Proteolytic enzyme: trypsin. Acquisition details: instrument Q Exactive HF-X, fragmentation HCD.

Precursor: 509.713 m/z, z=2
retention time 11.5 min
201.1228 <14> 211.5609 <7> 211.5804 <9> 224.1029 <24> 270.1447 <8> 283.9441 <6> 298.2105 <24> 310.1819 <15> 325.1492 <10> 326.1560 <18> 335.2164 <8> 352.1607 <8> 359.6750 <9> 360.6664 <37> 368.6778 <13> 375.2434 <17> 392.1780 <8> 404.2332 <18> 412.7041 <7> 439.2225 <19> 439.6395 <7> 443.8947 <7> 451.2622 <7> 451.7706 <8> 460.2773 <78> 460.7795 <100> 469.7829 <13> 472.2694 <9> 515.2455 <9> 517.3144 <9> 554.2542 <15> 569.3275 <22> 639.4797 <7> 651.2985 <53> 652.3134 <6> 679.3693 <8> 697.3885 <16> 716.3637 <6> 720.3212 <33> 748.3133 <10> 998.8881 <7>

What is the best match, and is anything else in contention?
SLS[Phospho]PDEER[Label:13C(6)], 99%

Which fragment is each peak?
310.1819 = y2, 439.2225 = y3, 554.2542 = y4, 651.2985 = y5, 326.1560 = y5++, 201.1228 = b2, 720.3212 = y6-H3PO4, 360.6664 = y6-H3PO4++, 270.1447 = b3-H3PO4

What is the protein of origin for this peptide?
Telomere-associated protein RIF1 (RIF1, Q5UIP0), residues 2391 to 2398.

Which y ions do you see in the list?
y2, y3, y4 and y5.